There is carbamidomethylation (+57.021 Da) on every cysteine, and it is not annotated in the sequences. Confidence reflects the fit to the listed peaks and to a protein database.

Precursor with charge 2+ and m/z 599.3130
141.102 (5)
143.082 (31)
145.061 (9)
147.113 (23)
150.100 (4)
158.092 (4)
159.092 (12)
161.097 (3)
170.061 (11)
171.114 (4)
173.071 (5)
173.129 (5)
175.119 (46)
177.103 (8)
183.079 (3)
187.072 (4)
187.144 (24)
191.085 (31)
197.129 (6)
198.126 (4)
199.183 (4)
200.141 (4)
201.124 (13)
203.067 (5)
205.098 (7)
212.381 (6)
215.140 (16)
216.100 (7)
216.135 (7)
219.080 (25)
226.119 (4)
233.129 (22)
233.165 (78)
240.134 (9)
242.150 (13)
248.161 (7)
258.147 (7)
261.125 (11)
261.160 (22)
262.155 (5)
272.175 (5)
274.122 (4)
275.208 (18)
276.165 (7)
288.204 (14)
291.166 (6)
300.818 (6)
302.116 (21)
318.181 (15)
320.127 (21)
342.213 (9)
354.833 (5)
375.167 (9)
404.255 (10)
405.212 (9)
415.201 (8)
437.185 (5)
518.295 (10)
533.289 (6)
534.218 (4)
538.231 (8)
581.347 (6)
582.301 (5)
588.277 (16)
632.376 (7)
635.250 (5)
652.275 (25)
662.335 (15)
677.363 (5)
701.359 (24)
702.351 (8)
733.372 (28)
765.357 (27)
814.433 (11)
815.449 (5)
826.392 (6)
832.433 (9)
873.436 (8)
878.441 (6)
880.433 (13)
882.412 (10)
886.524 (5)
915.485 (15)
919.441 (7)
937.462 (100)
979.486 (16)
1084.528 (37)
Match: IFGFAEEEKK, probability 99%
Modified residues: none
Calculated mass: 1196.6077 Da
Error: +3.1 ppm
Bond coverage: 9 of 9
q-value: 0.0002
Source protein: Macrophage mannose receptor 1 (Mrc1, D3ZD31)
Position in protein: 965-974
Order not fixed by the main ion series: none
Peak assignments: y8 = 937.46; a2 = 233.17; y9 = 1084.53; y6 = 733.37; y1 = 147.11; b2 = 261.16; y2 = 275.21; y5 = 662.34; b3 = 318.18; y7 = 880.43; y3 = 404.26; y4 = 533.29

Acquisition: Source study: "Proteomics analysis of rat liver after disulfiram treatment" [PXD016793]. The analysed material came from Rattus norvegicus. The sample: strain: Sprague-Dawley; material: liver; treatment: none (standard diet alone); dose: 0 mg/kg body weight; medium: standard diet; time: 12 weeks. The enzyme used for digestion was trypsin. Instrument: Q Exactive; fragmentation: HCD.